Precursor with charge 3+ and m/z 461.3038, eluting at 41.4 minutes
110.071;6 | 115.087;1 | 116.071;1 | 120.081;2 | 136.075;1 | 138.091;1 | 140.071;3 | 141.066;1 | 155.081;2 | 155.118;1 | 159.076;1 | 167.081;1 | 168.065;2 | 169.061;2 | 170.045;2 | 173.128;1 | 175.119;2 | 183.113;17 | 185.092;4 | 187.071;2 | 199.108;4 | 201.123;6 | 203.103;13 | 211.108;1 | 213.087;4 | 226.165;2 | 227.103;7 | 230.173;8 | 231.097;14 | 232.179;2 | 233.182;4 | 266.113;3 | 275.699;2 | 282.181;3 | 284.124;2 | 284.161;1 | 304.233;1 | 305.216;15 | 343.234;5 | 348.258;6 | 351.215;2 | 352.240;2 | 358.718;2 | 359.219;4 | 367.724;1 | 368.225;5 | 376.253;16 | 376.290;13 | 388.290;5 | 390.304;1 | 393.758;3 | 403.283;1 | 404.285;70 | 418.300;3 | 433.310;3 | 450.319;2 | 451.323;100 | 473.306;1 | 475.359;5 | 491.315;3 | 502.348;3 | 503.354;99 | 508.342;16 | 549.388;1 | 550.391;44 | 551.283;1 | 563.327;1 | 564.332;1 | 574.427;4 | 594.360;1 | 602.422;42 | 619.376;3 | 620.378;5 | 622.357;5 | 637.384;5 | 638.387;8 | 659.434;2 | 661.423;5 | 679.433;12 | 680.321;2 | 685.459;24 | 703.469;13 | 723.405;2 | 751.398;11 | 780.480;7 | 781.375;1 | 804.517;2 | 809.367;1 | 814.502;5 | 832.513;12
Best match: [+304.2071]-VVVTEVK[+304.2071] - 95%
Calculated mass: 1380.8837 Da; Share of listed intensity explained: 72%; Bonds covered: 6 of 6; Species: Homo sapiens; Observed mass: 1380.890 Da; Order not fixed by the main ion series: none
Ions assigned: y1+ = 451.323; y1++ = 226.165; y2+ = 550.391; y2++ = 275.699; y3+ = 679.433; y4+ = 780.480; b1+ = 404.285; b2+ = 503.354; b3+ = 602.422; b4+ = 703.469; b5+ = 832.513; y1-H2O+ = 433.310; y3-H2O+ = 661.423; b4-H2O+ = 685.459; b5-H2O+ = 814.502; a1+ = 376.290; a2+ = 475.359; a3+ = 574.427; a5+ = 804.517; int. VT-CO = 173.128; int. VT-H2O = 183.113; int. VT = 201.123; int. TE-CO = 203.103; int. TE-H2O = 213.087; int. TE = 231.097; cleaved tag = 305.216

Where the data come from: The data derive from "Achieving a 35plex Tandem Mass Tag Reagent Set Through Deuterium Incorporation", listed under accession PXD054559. Sample origin: Homo sapiens. The sample: material: cells. Digestion protease: trypsin. Fragmentation by HCD.